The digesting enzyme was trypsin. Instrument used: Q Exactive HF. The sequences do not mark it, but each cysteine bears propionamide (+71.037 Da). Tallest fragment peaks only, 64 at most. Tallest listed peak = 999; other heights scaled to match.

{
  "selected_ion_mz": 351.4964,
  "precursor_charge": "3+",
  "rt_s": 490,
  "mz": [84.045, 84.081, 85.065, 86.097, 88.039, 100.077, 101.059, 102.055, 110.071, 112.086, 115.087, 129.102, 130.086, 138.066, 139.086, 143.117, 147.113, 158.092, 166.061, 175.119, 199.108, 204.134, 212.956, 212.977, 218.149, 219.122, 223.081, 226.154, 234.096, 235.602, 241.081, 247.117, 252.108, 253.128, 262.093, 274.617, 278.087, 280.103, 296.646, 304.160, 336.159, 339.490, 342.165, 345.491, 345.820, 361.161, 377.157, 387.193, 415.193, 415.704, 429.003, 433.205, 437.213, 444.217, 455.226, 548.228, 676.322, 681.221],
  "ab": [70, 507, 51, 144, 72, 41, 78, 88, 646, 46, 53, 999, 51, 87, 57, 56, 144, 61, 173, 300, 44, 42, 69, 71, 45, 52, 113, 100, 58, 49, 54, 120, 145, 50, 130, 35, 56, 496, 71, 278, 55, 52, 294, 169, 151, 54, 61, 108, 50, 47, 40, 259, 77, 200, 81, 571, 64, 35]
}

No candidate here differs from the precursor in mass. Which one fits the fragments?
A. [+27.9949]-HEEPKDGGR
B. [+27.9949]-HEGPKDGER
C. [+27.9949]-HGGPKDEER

C. Totals of matched b and y ions: 3 for A, 4 for B and 14 for C.

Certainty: 90%
Interpreted peaks: 175.119 y1; 304.160 y2; 433.205 y3; 548.228 y4; 274.617 y4(2+); 676.322 y5; 387.193 y6(2+); 415.704 y7(2+); 444.217 y8(2+); 166.061 b1; 223.081 b2; 280.103 b3; 377.157 b4; 253.128 b5(2+); 158.092 y1-NH3; 415.193 y3-H2O; 262.093 b3-H2O; 138.066 a1; 252.108 a3; 345.491 prec-H2O(3+); 345.820 prec-NH3(3+); 226.154 internal PK; 84.045 imm E-H2O; 84.081 imm K-NH3; 88.039 imm D; 102.055 imm E; 110.071 imm H; 112.086 imm R-NH3